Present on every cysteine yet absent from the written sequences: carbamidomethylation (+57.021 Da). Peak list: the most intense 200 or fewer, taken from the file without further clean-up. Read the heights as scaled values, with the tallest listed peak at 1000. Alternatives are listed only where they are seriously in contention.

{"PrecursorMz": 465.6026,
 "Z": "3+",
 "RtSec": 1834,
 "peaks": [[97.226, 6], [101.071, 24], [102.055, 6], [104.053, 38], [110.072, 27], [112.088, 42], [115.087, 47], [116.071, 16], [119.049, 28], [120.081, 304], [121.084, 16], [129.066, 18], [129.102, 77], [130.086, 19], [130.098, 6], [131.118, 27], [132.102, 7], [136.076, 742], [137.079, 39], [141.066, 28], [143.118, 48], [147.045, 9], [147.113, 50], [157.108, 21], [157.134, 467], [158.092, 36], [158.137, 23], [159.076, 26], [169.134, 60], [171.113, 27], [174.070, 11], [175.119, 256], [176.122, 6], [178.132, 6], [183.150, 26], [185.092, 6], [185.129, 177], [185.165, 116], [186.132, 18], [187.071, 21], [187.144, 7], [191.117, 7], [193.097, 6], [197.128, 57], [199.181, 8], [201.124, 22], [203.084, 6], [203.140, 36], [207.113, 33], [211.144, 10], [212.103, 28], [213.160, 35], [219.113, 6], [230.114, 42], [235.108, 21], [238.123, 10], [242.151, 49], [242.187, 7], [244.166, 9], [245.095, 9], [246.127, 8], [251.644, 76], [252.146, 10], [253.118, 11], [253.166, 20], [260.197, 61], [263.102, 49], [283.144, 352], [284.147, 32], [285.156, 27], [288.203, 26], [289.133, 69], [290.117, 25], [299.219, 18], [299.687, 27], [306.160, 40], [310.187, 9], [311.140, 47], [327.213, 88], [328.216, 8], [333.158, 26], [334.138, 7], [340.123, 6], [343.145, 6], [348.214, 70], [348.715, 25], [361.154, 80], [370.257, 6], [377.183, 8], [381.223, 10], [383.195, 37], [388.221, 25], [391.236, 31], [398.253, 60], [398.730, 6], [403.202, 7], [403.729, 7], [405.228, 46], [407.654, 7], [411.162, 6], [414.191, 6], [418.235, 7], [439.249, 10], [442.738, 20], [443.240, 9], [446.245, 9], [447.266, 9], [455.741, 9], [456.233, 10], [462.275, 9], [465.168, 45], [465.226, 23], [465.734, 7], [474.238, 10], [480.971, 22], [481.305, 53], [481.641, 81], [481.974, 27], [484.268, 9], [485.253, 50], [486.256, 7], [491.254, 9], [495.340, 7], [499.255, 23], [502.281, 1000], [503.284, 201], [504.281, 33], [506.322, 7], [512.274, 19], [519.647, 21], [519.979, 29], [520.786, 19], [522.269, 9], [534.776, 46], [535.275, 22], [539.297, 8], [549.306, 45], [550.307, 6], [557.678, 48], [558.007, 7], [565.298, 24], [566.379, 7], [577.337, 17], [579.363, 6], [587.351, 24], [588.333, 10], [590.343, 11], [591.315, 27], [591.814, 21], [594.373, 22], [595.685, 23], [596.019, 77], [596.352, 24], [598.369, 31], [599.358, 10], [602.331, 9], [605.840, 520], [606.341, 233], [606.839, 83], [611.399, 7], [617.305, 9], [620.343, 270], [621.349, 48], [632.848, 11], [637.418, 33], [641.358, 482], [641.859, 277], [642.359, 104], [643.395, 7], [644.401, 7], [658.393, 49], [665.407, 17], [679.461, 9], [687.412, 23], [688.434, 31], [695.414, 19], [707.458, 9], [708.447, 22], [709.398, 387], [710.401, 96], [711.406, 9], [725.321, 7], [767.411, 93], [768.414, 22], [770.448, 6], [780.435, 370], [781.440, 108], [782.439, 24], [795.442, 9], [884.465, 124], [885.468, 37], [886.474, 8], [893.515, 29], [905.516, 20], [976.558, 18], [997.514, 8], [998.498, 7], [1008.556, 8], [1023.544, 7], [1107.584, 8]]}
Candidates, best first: {"LAGLRPVADPVMR": "secure, 99%"}
PTMs: none
Molecular formula: C61H107N19O16S
Matched intensity: 48%
Bonds covered: 11 of 12
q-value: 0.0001
Protein's organism: Myxococcus xanthus
Stretches of unproven order: P6-V7
What each peak is: 175.12 = y1, 306.16 = y2, 405.23 = y3, 502.28 = y4, 251.64 = y4^2, 617.31 = y5, 884.47 = y8, 442.74 = y8^2, 520.79 = y9^2, 605.84 = y11^2, 641.36 = y12^2, 185.13 = b2, 242.15 = b3, 707.46 = b7, 893.52 = b9, 447.27 = b9^2, 157.11 = y1-H2O, 158.09 = y1-NH3, 289.13 = y2-NH3, 484.27 = y4-H2O, 485.25 = y4-NH3, 1023.54 = y9-NH3, 512.27 = y9-NH3^2, 632.85 = y12-NH3^2, 602.33 = b12-NH3^2, 157.13 = a2, 679.46 = a7, 101.07 = internal AG-CO, 129.07 = internal AG, 143.12 = internal GL-CO, 159.08 = internal AD-CO, 169.13 = internal PV-CO, 171.11 = internal GL, 187.07 = internal AD, 197.13 = internal PV, 327.21 = internal GLR, 383.20 = internal PVAD, 398.25 = internal AGLR, 104.05 = M immonium, 112.09 = R-NH3 immonium, 158.14 = a2 13C, 176.12 = y1 13C, 186.13 = b2 13C, 252.15 = y4^2 13C, 328.22 = internal GLR 13C, 443.24 = y8^2 13C, 486.26 = y4-NH3 13C, 503.28 = y4 13C, 606.34 = y11^2 13C, 606.84 = y11^2 13C2, 641.86 = y12^2 13C, 642.36 = y12^2 13C2, 885.47 = y8 13C, 886.47 = y8 13C2
Probably co-isolated: YFASAMIK, 2+, precursor 465.74. Ions: 147.11 = y1, 260.20 = y2, 311.14 = b2, 391.24 = y3, 462.28 = y4, 549.31 = y5, 620.34 = y6, 767.41 = y7

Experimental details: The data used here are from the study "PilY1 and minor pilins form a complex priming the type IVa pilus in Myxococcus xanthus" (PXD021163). The sample was taken from Myxococcus xanthus DK 1622. Sample conditions: strain: DK1622 derivative. The digestion used trypsin. Note that the instrument was Q Exactive.